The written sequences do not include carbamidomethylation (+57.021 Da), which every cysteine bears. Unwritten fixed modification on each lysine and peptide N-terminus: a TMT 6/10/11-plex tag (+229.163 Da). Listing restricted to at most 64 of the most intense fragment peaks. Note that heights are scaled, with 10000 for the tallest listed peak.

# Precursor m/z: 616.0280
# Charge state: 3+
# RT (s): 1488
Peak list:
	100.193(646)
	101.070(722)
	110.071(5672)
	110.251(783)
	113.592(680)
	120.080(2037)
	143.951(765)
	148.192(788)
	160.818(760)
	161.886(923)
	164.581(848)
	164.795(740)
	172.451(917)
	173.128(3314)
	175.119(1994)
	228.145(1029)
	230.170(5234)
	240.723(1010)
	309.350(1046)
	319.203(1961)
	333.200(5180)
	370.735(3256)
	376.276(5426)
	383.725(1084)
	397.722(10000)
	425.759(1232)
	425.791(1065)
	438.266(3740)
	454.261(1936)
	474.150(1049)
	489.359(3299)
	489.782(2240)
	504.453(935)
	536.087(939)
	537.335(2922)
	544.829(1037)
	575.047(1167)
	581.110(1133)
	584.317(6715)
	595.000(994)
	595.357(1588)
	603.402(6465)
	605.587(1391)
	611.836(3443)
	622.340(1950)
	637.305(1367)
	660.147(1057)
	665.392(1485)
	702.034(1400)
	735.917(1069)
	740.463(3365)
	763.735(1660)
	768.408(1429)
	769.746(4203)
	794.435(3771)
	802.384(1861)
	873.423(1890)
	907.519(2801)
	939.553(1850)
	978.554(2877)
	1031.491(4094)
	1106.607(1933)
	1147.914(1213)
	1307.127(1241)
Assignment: AHVQEIAQHNLK
Confidence: very strong, 99%
Modified residues: only the fixed ones | Formula: C76[13C]8H138N22[15N]2O22 | Theoretical neutral mass: 1845.0627 Da | Explained intensity: 53% | Bond coverage: 10 of 11 | Protein match: Ribosome receptor lysine/proline rich domain-containing protein (KTN1, A0ABI7YP03) | Location: 886-897 | Species: Felis catus | Measured neutral mass: 1845.062 Da | Residues the ladder does not order: A1-H2
Assignments:
ion	m/z
b5²⁺	397.722
y3	603.402
immonium H	110.071
y1	376.276
cleaved tag	230.170
b4²⁺	333.200
b5	794.435
b2	438.266
y4	740.463
y2	489.359
y4²⁺	370.735
b3	537.335
b7	978.554
b6	907.519
b7²⁺	489.782
b9²⁺	622.340
b6²⁺	454.261
b8	1106.607
y6	939.553
b4	665.392
immonium Q	101.070

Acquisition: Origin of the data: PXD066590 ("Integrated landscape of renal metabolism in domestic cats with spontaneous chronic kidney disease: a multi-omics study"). Sample species: Felis catus. Recorded for this sample: material: kidney medulla. Digestion protease: trypsin. Spectra were acquired on Orbitrap Fusion Lumos.